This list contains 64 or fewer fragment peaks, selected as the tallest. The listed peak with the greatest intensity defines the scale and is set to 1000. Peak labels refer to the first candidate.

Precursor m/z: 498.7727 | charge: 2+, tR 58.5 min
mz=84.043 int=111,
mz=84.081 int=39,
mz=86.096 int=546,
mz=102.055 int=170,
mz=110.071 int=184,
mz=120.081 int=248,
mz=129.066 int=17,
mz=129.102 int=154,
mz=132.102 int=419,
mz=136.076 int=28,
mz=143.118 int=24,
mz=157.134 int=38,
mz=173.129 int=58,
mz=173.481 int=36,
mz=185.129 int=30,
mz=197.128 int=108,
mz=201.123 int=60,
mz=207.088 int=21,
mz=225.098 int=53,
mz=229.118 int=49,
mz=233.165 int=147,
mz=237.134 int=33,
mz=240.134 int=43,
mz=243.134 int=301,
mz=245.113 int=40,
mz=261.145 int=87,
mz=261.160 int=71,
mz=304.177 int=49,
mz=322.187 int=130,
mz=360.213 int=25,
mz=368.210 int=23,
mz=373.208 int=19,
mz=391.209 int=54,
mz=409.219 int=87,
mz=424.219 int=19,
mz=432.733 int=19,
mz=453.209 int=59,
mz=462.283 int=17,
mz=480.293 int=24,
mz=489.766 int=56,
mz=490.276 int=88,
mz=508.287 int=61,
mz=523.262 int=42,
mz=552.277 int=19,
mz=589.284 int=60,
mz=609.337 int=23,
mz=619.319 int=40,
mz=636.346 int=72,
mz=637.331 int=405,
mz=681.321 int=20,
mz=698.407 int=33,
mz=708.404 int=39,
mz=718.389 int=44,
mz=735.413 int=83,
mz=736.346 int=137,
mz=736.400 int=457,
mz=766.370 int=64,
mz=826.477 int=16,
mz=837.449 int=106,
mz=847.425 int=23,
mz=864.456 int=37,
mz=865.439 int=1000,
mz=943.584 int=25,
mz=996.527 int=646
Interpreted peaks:
b8	865.439
imm L/I	86.096
b7	736.400
y1	132.102
b6	637.331
y2-H2O	243.134
imm H	110.071
imm E	102.055
b3	322.187
imm E-H2O	84.043
a8	837.449
b5-H2O	490.276
b4	409.219
y2	261.145
b5	508.287
internal VE-CO	201.123
internal HSVE	453.209
precursor-H2O++	489.766
b4-H2O	391.209
internal HS	225.098
internal VE	229.118
b3-H2O	304.177
b7-H2O	718.389
b6-H2O	619.319
a7	708.404
a2	157.134
b2	185.129
y3	360.213
a5	480.293
b8-H2O	847.425
a6	609.337
internal HS-H2O	207.088
b8-H2O++	424.219
What it could be:
#1 ALHSVEVEL - very strong
PTMs: none
Monoisotopic mass: 995.5288 Da
Intensity explained: 67%
Source protein: Diacylglycerol kinase eta (DGKH, Q86XP1)
Order taken from the database: A1-L2

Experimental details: Taxonomy: Homo sapiens. Recorded for this sample: run type: fraction series; strain: SK-N-MC expressing HLA-A*02:01; material: cells; health: Ewing sarcoma; treatment: untreated; extract: HLA class I peptides (bb7.2 immunoprecipitation); fraction: 1. Undigested sample; no protease applied. Acquisition instrument: Orbitrap Fusion.